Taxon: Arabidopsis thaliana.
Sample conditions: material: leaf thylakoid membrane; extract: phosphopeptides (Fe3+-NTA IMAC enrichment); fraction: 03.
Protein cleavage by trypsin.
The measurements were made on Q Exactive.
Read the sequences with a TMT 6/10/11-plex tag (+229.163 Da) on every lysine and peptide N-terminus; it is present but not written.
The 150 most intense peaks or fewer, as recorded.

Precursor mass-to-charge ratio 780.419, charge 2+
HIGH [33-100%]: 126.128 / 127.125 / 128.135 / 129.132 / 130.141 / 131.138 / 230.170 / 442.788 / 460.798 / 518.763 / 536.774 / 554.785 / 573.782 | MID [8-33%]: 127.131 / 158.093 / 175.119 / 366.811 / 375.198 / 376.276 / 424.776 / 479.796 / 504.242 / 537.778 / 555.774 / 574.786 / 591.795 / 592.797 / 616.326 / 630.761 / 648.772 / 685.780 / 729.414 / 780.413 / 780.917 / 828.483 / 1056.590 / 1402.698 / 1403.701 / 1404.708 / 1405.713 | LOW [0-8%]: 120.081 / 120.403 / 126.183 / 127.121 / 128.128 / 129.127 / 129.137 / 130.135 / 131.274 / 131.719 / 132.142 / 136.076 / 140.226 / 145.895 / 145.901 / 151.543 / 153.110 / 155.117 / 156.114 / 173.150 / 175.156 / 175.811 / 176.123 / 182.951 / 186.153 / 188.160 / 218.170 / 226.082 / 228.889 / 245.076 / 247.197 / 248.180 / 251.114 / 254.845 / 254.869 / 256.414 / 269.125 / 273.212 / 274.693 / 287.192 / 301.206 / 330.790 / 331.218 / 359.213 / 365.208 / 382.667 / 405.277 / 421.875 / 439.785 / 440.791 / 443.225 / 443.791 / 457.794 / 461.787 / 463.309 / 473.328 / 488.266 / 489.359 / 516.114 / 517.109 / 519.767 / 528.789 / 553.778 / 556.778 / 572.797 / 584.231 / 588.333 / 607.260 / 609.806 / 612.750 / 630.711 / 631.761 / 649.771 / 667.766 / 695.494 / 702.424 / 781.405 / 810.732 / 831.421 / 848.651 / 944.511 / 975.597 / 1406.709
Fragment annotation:
m/z 126.128: reporter ion
m/z 127.121: reporter ion
m/z 127.125: reporter ion
m/z 127.131: reporter ion
m/z 128.128: reporter ion
m/z 128.135: reporter ion
m/z 129.127: reporter ion
m/z 129.132: reporter ion
m/z 129.137: reporter ion
m/z 130.135: reporter ion
m/z 130.141: reporter ion
m/z 131.138: reporter ion
m/z 132.142: reporter ion 13C
m/z 158.093: y1-NH3
m/z 175.119: y1
m/z 176.123: y1 13C
m/z 230.170: cleaved tag
m/z 287.192: b1
m/z 375.198: y3
m/z 488.266: b3
m/z 504.242: y4
m/z 588.333: a4
m/z 616.326: b4
m/z 729.414: b5
m/z 780.413: prec(2+)
m/z 780.917: prec(2+) 13C
m/z 828.483: b6
m/z 831.421: y7
m/z 944.511: y8
m/z 1056.590: b8
Match: GSNQLVLDEAER, 0.99
Explained intensity: 48%
Measured neutral mass: 1558.823 Da
Order not shown by the fragments: S2-N3, L7-D8, A10-E11